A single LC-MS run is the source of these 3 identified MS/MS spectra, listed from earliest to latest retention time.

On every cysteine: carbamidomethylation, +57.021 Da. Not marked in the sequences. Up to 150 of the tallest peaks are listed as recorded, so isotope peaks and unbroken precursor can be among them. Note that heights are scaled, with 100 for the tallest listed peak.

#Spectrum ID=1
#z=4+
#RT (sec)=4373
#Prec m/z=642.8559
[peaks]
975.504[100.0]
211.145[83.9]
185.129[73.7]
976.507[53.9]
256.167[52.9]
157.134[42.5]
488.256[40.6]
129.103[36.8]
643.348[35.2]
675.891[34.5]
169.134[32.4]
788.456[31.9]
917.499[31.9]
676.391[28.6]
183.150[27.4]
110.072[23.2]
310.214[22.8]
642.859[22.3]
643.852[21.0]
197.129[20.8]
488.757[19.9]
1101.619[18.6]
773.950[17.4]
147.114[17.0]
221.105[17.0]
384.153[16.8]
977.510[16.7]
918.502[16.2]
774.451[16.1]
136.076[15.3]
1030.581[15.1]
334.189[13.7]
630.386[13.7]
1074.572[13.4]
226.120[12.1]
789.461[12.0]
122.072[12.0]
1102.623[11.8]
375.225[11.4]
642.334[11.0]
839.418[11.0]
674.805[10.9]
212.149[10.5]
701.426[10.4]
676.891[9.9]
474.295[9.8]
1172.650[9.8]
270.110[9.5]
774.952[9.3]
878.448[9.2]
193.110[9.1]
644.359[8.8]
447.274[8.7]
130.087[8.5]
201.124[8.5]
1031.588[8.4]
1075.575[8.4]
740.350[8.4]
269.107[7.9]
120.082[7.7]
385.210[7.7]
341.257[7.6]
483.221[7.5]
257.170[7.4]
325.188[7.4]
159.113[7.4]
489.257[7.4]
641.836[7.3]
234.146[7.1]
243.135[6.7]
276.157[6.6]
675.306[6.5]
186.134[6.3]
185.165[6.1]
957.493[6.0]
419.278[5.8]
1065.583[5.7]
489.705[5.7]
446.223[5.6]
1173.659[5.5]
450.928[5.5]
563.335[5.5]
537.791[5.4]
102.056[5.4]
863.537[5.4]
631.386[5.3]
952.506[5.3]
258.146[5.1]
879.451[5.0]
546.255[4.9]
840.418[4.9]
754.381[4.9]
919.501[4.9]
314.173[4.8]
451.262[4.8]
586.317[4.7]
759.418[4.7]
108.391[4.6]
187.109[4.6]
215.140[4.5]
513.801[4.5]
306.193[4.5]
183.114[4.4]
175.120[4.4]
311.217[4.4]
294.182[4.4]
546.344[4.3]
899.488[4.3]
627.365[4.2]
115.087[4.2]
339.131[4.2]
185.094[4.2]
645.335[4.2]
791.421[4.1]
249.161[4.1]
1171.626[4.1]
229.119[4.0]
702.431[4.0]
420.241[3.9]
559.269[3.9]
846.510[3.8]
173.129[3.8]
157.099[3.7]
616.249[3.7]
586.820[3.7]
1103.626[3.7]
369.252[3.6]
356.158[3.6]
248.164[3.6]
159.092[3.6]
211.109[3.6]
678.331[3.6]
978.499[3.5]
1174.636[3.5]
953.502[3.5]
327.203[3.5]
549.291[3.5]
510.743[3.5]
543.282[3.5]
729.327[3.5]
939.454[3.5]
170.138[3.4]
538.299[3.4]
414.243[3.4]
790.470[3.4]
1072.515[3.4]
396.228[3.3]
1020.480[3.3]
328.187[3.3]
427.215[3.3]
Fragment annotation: y1 +R (175.120) | y5 2+ (327.203) | y6 3+ +L (256.167) | y7 +P (863.537) | y8 2+ +Y (513.801) | y9 2+ +V (563.335) | y10 2+ +Q (627.365) | y11 2+ +P (675.891) | y11 3+ (450.928) | y13 2+ +PV (773.950) | b6 (754.381) | b7 2+ +H (446.223) | b8 +E (1020.480) | b8 2+ (510.743) | b9 2+ +P (559.269) | b16 2+ (957.493) | y6-NH3 2+ (375.225) | y7-NH3 (846.510) | imm. E (102.056) | imm. H (110.072) | imm. Y (136.076) | y11 3+ isotope (451.262) | y11 2+ isotope (676.391) | y11 2+ 2nd isotope (676.891) | y13 2+ isotope (774.451) | y13 2+ 2nd isotope (774.952)
Suggested sequence: KYLYADHEPVPQVYPLPQRPR as its M+2 isotope (confidence 90%)
Calculated mass: 2565.3492 Da

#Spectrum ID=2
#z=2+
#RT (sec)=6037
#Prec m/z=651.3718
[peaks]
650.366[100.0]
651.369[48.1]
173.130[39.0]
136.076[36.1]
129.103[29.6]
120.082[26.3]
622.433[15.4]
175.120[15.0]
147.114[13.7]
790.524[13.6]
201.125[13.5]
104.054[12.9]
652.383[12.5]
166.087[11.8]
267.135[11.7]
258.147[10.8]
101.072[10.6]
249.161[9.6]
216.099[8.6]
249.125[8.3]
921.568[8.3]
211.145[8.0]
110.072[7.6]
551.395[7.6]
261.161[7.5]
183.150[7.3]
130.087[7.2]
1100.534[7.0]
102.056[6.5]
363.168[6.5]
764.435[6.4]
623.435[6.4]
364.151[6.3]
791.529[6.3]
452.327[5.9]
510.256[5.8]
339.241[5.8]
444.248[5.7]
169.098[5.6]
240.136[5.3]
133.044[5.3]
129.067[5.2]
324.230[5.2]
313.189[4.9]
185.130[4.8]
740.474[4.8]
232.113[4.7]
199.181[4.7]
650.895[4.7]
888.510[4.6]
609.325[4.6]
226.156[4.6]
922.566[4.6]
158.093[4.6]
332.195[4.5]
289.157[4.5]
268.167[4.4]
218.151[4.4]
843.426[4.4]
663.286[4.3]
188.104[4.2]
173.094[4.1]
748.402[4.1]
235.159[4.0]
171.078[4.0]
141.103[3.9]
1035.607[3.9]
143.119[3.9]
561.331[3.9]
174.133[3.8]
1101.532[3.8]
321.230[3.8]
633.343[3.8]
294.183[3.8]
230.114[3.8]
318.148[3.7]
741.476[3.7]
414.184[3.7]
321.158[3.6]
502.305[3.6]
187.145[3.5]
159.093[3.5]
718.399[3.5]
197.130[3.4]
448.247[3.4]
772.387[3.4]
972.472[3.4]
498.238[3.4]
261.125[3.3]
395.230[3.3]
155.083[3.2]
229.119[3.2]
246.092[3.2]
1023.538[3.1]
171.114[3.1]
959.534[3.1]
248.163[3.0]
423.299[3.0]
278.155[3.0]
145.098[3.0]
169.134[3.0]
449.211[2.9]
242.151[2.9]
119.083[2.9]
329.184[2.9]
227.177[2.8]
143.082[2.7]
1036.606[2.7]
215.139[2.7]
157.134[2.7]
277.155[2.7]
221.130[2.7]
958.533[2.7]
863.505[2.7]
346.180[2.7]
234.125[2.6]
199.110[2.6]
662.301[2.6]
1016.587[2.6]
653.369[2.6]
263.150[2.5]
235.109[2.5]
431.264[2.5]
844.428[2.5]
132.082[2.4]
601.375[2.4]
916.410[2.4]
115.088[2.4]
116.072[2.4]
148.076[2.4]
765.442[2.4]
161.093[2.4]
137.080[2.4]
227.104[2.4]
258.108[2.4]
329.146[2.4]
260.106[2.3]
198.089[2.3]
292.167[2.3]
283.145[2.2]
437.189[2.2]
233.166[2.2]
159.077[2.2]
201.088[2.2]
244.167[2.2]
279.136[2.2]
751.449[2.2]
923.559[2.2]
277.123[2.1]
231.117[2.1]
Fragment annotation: y1 +F (166.087) | y2 +T (267.135) | b2 +KP (226.156) | b3 +I (339.241) | b4 +I (452.327) | b5 +V (551.395) | b6 +A (622.433) | b8 +PA (790.524) | b9 +M (921.568) | b10 +N (1035.607) | y1-H2O (148.076) | y2-H2O (249.125) | y3-H2O (363.168) | y3-NH3 (364.151) | y6-H2O (662.301) | y6-NH3 (663.286) | b3-H2O (321.230) | p 2+ (651.369) | int APA (240.136) | int VAP (268.167) | int PII (324.230) | int PAMN (414.184) | int PIIV (423.299) | imm. M (104.054) | imm. F (120.082) | b6 isotope (623.435) | b8 isotope (791.529) | b9 isotope (922.566) | b10 isotope (1036.606)
Suggested sequence: KPIIVAPAMNTF (confidence 99%)
Calculated mass: 1300.7213 Da
Mass error: +5.9 ppm

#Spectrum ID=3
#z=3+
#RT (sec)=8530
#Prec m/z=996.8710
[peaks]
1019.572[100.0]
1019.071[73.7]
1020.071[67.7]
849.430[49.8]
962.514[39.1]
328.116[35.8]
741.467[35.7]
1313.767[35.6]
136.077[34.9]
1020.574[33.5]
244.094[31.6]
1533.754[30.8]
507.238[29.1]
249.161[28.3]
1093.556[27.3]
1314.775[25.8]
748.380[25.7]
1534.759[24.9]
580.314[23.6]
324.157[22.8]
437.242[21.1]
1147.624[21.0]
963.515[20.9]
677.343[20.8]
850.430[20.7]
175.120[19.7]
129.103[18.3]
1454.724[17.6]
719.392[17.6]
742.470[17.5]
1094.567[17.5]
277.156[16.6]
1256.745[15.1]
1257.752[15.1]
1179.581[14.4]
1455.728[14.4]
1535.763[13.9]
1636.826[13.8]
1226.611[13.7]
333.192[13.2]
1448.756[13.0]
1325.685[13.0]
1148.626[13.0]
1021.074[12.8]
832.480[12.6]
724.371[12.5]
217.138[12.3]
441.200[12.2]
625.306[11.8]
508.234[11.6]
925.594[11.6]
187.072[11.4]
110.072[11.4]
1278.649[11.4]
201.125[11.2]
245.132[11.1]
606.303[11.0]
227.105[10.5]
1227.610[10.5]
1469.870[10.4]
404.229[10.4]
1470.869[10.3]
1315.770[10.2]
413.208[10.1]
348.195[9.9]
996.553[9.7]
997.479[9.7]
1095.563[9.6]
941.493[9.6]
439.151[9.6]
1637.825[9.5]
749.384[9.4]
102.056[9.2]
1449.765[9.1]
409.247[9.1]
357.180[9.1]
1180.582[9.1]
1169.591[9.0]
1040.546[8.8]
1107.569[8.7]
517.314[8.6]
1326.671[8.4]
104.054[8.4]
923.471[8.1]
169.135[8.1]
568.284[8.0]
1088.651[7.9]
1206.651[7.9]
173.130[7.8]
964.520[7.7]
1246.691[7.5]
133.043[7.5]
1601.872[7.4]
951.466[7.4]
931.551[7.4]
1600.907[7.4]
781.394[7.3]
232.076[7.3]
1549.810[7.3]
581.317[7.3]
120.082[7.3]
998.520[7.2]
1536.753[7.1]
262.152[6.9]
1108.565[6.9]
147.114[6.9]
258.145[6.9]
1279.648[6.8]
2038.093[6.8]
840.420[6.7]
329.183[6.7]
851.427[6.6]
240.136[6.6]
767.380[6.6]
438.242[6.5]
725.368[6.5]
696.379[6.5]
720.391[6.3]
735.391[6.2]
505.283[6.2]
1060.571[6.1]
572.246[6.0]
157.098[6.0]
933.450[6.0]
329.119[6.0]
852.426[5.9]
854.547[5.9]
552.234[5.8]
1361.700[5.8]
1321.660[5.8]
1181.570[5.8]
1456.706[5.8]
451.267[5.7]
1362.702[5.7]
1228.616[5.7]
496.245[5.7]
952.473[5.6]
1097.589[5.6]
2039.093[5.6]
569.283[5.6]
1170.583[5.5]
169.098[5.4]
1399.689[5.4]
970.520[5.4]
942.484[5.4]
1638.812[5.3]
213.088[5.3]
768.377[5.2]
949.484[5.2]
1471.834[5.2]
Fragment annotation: y1 +R (175.120) | y6 (741.467) | y7 +I (854.547) | y8 +A (925.594) | y9 +Y (1088.651) | y11 +PA (1256.745) | y12 +G (1313.767) | y14 +GV (1469.870) | y15 +M (1600.907) | y19 2+ (1019.071) | b2 +YI (277.156) | b3 +A (348.195) | b9 (951.466) | b9-H2O (933.450) | a2 (249.161) | a9 (923.471) | int TVG-H2O (240.136) | int TVG (258.145) | int PPE (324.157) | int PPEI (437.242) | int PPEIM (568.284) | int PPEIMG (625.306) | imm. E (102.056) | imm. M (104.054) | imm. C(cam) (133.043) | imm. Y (136.077) | int PPEI isotope (438.242) | int PPEIM isotope (569.283) | y6 isotope (742.470) | b9 isotope (952.473) | y19 2+ isotope (1019.572) | y19 2+ 2nd isotope (1020.071) | y19 2+ 3rd isotope (1020.574) | y11 isotope (1257.752) | y12 isotope (1314.775) | y12 2nd isotope (1315.770) | y14 isotope (1470.869)
Suggested sequence: YIACSTVGVPPEIMGVGPAYAIPEVLKR as its M+1 isotope (confidence 90%)
Calculated mass: 2986.5660 Da

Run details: Origin (species): Candida albicans. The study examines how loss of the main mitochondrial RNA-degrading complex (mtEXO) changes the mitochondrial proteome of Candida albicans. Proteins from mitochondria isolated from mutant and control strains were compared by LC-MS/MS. Sample conditions: material: isolated mitochondria; extract: FASP trypsin digest. The protease here was trypsin. The instrument in this experiment was LTQ Orbitrap Elite; ions were fragmented by HCD.